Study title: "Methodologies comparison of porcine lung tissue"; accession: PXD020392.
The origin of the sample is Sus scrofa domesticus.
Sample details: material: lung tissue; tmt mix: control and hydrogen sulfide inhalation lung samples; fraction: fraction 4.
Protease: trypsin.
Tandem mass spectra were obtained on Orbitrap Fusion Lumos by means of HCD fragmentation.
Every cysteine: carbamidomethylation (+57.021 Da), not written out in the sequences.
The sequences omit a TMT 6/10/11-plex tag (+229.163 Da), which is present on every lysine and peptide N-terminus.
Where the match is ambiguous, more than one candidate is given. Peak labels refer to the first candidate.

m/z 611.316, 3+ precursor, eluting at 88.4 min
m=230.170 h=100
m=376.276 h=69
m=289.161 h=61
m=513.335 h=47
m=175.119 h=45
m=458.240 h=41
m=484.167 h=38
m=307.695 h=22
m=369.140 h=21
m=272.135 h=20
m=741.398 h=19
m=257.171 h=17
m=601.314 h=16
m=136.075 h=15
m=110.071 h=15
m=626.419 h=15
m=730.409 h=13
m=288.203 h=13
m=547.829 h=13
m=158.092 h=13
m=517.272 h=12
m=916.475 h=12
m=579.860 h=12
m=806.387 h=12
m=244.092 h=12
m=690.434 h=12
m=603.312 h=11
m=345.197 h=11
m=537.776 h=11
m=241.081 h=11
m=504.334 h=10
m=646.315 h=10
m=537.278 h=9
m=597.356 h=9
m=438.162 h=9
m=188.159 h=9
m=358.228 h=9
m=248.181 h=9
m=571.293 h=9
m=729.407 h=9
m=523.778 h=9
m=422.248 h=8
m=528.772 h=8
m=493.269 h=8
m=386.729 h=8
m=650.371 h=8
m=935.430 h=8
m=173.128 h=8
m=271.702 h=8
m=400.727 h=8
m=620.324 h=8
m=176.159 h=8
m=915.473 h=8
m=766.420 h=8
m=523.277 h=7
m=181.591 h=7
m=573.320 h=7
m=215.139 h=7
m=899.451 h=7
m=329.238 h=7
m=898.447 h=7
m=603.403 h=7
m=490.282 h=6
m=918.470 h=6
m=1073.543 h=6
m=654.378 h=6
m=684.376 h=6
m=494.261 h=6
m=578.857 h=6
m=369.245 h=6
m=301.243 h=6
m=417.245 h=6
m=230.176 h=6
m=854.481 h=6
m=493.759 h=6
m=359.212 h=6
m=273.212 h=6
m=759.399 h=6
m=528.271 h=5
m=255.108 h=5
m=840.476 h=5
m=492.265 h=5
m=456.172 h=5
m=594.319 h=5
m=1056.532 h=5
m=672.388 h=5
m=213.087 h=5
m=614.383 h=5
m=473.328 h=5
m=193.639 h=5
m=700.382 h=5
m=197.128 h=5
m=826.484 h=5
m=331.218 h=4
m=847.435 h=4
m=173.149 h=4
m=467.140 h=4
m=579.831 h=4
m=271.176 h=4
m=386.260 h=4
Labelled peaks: y1 +R at 175.119, y2 +N at 289.161, y4 +LD at 517.272, y5 +E at 646.315, y6 +L at 759.399, b1++ +R at 193.639, b3 +LD at 614.383, b3++ at 307.695, b5++ +GE at 400.727, b6 +D at 915.473, b6++ at 458.240, b7++ +A at 493.759, b8 +S at 1073.543, b8++ at 537.278, y1-NH3 at 158.092, y2-NH3 at 272.135, y8-H2O at 899.451, b3-NH3 at 597.356, b4-NH3 at 654.378, b6-NH3 at 898.447, b8-H2O++ at 528.271, precursor++ at 916.475, cleaved tag at 230.170, b7++ isotope at 494.261, b8++ isotope at 537.776
What it could be:
#1 RLDGEDASLELDNR 0.99
PTMs: only the fixed ones
Formula: C72[13C]4H127N22[15N]O29
Theoretical neutral mass: 1830.9275 Da
Precursor neutral mass: 1830.926 Da
Stretches of unproven order: L2-D3, G4-E5, L11-D12